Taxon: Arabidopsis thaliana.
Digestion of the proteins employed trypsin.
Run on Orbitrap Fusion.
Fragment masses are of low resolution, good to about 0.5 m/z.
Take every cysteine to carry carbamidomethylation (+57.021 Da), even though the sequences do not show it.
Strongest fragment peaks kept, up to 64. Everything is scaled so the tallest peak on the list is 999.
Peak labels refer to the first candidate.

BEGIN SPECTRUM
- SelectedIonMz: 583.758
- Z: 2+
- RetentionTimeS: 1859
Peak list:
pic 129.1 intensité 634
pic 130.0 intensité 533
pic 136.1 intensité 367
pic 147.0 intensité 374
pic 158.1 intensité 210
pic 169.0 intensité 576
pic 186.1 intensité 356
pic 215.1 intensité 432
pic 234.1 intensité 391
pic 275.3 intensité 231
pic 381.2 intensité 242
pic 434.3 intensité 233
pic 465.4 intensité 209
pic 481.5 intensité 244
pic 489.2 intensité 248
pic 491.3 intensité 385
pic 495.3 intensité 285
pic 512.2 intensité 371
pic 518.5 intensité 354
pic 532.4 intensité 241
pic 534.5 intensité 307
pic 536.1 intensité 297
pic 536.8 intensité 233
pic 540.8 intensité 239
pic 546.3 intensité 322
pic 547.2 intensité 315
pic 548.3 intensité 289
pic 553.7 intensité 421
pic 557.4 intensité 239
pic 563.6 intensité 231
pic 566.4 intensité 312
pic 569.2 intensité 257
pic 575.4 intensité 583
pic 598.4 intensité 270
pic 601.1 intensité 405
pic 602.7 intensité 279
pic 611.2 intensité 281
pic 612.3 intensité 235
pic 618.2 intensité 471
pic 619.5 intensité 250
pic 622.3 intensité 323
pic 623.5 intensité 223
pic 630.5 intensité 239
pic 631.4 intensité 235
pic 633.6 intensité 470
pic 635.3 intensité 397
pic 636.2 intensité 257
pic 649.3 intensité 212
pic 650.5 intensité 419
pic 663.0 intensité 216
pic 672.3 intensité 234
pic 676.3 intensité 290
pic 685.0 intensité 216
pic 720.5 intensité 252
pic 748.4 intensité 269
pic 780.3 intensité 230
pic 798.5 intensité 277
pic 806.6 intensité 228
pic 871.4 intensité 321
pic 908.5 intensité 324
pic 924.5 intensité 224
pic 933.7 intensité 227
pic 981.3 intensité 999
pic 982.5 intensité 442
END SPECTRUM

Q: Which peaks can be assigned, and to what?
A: 147.0 -> y1 +K; 234.1 -> y2 +S; 381.2 -> y3 +F; 512.2 -> y4 +M; 649.3 -> y5 +H; 780.3 -> y6 +M; 434.3 -> y7 2+ +S; 981.3 -> y9 +GG; 491.3 -> y9 2+; 186.1 -> b2 +GQ; 129.1 -> y1-H2O; 169.0 -> b2-NH3; 158.1 -> a2; 215.1 -> a3; 982.5 -> y9 isotope

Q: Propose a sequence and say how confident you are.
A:
1) GQGGSMHMFSK - 99%

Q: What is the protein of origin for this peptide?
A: Pyruvate dehydrogenase E1 component subunit alpha-3, chloroplastic (PDH-E1 ALPHA, O24457), residues 171 to 181 (other genes whose proteins hold it: 2).

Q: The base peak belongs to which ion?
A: m/z 981.3 = y9; the last 9 residues (GGSMHMFSK), charge 1+.

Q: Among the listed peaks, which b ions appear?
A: b2.

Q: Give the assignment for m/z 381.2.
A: m/z 381.2 corresponds to y3, i.e. the last 3 residues (FSK), charge 1+.